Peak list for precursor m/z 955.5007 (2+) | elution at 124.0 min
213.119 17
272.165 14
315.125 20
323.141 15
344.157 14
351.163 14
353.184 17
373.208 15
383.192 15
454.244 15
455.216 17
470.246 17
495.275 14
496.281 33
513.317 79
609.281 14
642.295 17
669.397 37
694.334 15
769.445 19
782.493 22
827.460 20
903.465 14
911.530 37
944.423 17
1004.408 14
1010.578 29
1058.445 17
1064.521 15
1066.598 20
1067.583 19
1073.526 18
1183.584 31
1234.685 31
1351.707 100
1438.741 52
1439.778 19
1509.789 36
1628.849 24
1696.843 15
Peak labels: 272.165 [b3], 383.192 [b4-H2O], 496.281 [y4-NH3], 513.317 [y4], 669.397 [y6], 782.493 [y7], 911.530 [y8], 1351.707 [y12], 1438.741 [y13], 1509.789 [y14]
Suggested sequence: TLGEASPEDVELGVPIQR
Reliability: 0.90
Elemental formula: C82H136N22O30 | Precursor mass error: +4.0 ppm | Matched intensity: 44% | Bonds covered: 8 of 17 | Measured neutral mass: 1908.987 Da | Residues whose order the peaks leave open: T1-G3, P7-V10, G13-V14, P15-R18

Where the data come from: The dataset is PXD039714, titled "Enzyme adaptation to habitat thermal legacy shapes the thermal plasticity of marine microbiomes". Recorded for this sample: organism: marine sediment microbial community; material: marine sediment proteome. Digested with trypsin. The measurements were made on TripleTOF 5600.